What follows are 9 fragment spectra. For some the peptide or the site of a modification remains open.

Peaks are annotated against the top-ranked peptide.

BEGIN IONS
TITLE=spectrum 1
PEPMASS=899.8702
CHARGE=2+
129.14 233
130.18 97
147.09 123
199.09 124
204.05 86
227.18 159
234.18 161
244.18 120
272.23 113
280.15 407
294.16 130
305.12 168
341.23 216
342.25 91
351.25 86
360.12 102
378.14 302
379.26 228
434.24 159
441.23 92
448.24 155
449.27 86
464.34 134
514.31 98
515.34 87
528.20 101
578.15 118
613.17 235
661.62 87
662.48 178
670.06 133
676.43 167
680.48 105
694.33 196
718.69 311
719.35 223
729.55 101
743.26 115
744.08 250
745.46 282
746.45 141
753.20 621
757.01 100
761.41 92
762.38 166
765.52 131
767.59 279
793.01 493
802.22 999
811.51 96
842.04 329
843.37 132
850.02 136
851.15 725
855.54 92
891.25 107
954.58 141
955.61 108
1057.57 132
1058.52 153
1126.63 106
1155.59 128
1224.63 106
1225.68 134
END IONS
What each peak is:
* 147.09 = y1 +K
* 305.12 = y3 +GT
* 434.24 = y4 +E
* 676.43 = y6 +LE
* 843.37 = y7 +S(ph)
* 1058.52 = y9 +SK
* 1155.59 = y10 +P
* 378.14 = b3 +S(ph)PL
* 129.14 = y1-H2O
* 745.46 = y7-H3PO4
* 1057.57 = y10-H3PO4
* 1224.63 = y11-H3PO4
* 718.69 = y13-H3PO4++
* 280.15 = b3-H3PO4
* 360.12 = b3-H2O
* 851.15 = parent-H3PO4++
* 746.45 = y7-H3PO4 isotope
Peptide call: S(ph)PLVS(ph)PSKS(ph)LEEGTK [85%] / S(ph)PLVS(ph)PS(ph)KSLEEGTK [15%]

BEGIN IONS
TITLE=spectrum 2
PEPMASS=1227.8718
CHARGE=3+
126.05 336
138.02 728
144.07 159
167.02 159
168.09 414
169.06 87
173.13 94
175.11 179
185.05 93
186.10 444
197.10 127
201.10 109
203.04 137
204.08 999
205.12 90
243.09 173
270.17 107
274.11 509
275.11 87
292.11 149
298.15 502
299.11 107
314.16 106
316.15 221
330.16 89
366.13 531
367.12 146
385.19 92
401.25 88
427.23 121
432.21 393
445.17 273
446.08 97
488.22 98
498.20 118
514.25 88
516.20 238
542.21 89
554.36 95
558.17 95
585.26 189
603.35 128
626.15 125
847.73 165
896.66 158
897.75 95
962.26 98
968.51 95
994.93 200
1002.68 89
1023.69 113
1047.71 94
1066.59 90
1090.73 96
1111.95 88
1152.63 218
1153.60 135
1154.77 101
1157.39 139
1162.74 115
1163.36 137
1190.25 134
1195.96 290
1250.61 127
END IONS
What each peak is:
* 175.11 = y1 +R
* 168.09 = y2++ +C(cam)
* 432.21 = y3 +P
* 1066.59 = y8
* 1250.61 = y10 +PS
* 203.04 = b2 +DS
* 316.15 = b3 +L
* 445.17 = b4 +E
* 516.20 = b5 +A
* 603.35 = b6 +S
* 968.51 = y8-H3PO4
* 185.05 = b2-H2O
* 298.15 = b3-H2O
* 427.23 = b4-H2O
* 498.20 = b5-H2O
* 585.26 = b6-H2O
* 488.22 = a5
* 994.93 = b18++ or y25+++
* 446.08 = b4 isotope
Peptide call: DSLEASPVLEDNSSHKT(ph)PDSLEPSPLKES(ph)PC(cam)R [35%] / DSLEASPVLEDNSS(ph)HKTPDSLEPSPLKES(ph)PC(cam)R [25%] / DSLEASPVLEDNS(ph)SHKTPDSLEPSPLKES(ph)PC(cam)R [25%] / DSLEAS(ph)PVLEDNSSHKTPDSLEPSPLKES(ph)PC(cam)R [5%]

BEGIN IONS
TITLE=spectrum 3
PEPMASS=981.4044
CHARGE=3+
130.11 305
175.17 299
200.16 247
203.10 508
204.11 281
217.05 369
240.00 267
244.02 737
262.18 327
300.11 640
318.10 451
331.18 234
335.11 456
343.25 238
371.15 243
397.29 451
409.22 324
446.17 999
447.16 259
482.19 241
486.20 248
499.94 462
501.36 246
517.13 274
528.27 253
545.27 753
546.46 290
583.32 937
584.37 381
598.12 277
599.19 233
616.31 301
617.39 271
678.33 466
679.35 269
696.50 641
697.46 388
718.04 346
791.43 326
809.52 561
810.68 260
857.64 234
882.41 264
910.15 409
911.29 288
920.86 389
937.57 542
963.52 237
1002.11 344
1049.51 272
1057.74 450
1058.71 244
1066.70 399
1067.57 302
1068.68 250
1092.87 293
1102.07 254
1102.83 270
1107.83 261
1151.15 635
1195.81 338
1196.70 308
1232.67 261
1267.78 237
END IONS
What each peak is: nothing assigned
Peptide call: unassigned

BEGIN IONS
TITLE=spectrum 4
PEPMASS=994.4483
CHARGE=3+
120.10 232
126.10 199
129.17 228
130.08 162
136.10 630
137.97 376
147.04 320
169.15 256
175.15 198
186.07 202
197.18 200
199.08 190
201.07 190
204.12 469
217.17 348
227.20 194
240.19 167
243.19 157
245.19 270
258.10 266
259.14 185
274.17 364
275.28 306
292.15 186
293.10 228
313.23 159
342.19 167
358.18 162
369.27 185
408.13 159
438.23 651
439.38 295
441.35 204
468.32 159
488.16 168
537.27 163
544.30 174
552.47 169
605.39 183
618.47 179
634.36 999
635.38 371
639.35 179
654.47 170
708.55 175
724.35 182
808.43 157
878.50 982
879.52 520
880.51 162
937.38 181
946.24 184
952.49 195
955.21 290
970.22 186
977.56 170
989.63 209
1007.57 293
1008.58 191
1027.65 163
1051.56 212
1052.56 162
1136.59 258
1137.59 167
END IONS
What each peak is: nothing assigned
Peptide call: no reliable match

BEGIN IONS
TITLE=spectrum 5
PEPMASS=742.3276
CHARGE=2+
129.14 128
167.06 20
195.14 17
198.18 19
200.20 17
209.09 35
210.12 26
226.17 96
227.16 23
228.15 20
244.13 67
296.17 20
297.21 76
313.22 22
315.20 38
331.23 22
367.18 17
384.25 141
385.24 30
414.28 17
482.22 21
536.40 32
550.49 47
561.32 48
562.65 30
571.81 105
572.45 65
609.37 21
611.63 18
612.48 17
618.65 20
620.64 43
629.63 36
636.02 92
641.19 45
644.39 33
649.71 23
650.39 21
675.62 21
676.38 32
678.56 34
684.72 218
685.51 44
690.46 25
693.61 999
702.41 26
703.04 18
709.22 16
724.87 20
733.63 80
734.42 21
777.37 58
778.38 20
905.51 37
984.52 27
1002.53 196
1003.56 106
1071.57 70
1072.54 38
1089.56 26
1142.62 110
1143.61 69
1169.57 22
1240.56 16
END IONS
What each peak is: nothing assigned
Peptide call: unknown

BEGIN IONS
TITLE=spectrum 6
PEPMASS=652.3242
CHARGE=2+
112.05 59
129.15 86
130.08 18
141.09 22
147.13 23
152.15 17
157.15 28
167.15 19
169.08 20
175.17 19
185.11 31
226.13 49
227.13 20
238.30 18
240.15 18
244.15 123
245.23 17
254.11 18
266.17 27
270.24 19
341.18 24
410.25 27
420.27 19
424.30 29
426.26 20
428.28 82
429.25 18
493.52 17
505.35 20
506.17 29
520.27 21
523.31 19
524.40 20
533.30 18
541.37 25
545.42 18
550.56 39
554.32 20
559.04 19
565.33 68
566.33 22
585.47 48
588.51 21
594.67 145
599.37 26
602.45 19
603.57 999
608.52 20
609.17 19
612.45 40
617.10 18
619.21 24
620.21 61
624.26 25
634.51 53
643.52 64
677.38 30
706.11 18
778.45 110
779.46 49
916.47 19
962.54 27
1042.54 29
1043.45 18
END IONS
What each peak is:
* 147.13 = y1 +K
* 244.15 = y2 +P
* 428.28 = y4 +PS
* 541.37 = b5
* 226.13 = y2-H2O
* 410.25 = y4-H2O
* 524.40 = b5-NH3
* 620.21 = b6-H2O
* 778.45 = b8-H3PO4
* 962.54 = b10-H3PO4
* 1042.54 = b10-H2O
* 426.26 = a4
* 129.15 = a1 or y1-H2O
* 603.57 = parent-H3PO4++
* 429.25 = y4 isotope
* 779.46 = b8-H3PO4 isotope
Peptide call: RLPSSPAS(ph)PSPK [90%]

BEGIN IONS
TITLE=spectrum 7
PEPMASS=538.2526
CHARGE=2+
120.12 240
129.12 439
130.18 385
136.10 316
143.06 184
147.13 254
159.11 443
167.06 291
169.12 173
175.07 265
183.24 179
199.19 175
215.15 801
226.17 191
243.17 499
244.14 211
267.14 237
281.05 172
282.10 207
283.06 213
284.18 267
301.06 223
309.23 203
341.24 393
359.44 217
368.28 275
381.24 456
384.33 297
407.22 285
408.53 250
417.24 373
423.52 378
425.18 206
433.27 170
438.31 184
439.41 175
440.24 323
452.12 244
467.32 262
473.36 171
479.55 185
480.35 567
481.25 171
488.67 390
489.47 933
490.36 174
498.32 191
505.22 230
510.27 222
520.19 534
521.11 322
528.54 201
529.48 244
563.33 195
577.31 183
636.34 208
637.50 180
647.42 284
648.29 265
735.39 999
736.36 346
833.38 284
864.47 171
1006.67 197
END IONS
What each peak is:
* 147.13 = y1 +K
* 284.18 = y2 +H
* 480.35 = y4 +PV
* 647.42 = y5 +S(ph)
* 833.38 = y6 +W
* 417.24 = y6++
* 243.17 = b2 +LE
* 129.12 = y1-H2O
* 267.14 = y2-NH3
* 735.39 = y6-H3PO4
* 368.28 = y6-H3PO4++
* 864.47 = y7-H3PO4
* 498.32 = b4-H3PO4
* 215.15 = a2
* 489.47 = parent-H3PO4++
* 529.48 = parent-H2O++
* 159.11 = imm W
* 481.25 = y4 isotope
* 736.36 = y6-H3PO4 isotope
Peptide call: LEWS(ph)PVHK [99%]

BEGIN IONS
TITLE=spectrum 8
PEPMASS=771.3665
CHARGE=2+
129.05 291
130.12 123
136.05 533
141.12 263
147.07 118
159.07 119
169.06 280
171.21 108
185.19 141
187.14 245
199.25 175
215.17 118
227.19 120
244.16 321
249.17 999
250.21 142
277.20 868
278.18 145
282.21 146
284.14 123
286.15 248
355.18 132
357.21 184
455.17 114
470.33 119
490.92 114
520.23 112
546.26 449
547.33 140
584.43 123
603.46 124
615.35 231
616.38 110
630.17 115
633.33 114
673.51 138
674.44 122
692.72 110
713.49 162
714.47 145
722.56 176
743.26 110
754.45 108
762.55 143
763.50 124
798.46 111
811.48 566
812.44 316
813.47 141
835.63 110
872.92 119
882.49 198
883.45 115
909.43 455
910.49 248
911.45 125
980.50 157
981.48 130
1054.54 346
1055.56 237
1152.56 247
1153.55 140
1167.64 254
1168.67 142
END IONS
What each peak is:
* 147.07 = y1 +K
* 546.26 = y5
* 812.44 = y7 +VS(ph)
* 909.43 = y8 +P
* 980.50 = y9 +A
* 490.92 = y9++
* 1152.56 = y11 +GD
* 277.20 = b2 +YL
* 633.33 = b6
* 811.48 = y8-H3PO4
* 882.49 = y9-H3PO4
* 1054.54 = y11-H3PO4
* 1167.64 = y12-H3PO4
* 249.17 = a2
* 615.35 = y6-H3PO4 or b6-H2O
* 722.56 = parent-H3PO4++
* 762.55 = parent-H2O++
* 547.33 = y5 isotope
* 813.47 = y7 isotope
* 883.45 = y9-H3PO4 isotope
* 910.49 = y8 isotope
* 1055.56 = y11-H3PO4 isotope
* 1153.55 = y11 isotope
* 1168.67 = y12-H3PO4 isotope
Peptide call: YLLGDAPVS(ph)PSSQK [95%]

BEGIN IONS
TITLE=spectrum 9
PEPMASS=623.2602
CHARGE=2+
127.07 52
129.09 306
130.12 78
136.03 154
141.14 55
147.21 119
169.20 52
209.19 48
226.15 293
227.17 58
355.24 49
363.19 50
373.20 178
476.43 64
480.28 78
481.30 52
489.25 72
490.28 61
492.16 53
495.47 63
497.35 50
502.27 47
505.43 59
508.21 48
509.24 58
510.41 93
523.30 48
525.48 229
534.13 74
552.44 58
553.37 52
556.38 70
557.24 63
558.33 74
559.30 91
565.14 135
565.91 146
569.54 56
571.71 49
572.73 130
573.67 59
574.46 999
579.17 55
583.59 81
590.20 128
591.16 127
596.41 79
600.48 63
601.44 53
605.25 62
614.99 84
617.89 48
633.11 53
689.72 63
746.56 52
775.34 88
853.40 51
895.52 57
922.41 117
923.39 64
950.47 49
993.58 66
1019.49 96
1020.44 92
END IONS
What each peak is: nothing assigned
Peptide call: unassigned

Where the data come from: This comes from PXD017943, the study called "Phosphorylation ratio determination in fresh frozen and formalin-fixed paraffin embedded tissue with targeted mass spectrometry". Source species: Homo sapiens. The experiment used Orbitrap Fusion Lumos as its mass spectrometer. Fragments were measured at unit resolution, so match them within 0.5 m/z.